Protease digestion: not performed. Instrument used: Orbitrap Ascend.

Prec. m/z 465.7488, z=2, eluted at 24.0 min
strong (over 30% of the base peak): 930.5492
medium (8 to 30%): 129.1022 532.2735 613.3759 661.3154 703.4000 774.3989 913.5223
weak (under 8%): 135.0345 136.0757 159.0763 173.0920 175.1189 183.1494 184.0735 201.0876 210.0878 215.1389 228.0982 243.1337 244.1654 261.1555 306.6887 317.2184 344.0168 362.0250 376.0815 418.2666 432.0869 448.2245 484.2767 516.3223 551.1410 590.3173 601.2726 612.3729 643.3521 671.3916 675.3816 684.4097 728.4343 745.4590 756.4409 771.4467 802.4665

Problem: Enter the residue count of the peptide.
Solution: Its length is 9 residues.

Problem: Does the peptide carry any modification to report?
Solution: Negative.

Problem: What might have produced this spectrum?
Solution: GVLESSNPK - 99%

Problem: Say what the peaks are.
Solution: 129.1022 is a2, 244.1654 is y2, 532.2735 is y5, 661.3154 is y6, 774.3989 is y7

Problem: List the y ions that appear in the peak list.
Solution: y2, y5, y6 and y7.

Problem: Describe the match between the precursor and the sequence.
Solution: Calculated m/z 465.7482 implies an error of +1.3 ppm.

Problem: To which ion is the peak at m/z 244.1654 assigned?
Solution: m/z 244.1654 is due to y2, that is, the last 2 residues (PK), charge 1+.

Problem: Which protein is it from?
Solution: Kinase suppressor of Ras 1 (KSR1, Q8IVT5), residues 914 to 922.